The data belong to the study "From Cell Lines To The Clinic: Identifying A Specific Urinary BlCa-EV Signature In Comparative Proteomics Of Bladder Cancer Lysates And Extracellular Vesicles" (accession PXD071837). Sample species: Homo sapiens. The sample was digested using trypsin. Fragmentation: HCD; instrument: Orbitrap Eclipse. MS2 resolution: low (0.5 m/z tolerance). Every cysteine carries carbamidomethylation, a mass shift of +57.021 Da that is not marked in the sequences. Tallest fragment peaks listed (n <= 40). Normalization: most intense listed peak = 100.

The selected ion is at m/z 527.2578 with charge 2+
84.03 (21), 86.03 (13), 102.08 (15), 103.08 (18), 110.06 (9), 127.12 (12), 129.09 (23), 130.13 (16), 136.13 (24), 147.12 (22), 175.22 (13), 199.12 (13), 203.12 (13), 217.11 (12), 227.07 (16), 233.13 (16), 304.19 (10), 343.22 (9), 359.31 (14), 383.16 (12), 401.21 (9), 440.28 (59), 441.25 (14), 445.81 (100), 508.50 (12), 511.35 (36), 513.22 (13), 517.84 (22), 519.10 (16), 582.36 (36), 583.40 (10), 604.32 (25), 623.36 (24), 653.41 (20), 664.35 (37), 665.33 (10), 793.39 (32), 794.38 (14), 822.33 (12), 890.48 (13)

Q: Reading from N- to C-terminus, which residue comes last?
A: Arginine, R.

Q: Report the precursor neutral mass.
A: 1052.501 Da, from (m/z − 1.00728) × 2.

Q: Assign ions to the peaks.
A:
* 175.22 = y1
* 343.22 = y3
* 440.28 = y4
* 511.35 = y5
* 582.36 = y6
* 653.41 = y7
* 401.21 = b6
* 383.16 = b6-18
* 441.25 = y4 iso1
* 583.40 = y6 iso1

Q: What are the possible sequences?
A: GGGGGDAAAPPAR - 99%

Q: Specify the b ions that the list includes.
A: b6.

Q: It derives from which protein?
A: Frizzled-8 (FZD8, Q9H461), residues 198 to 210.

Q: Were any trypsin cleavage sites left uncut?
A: There are none.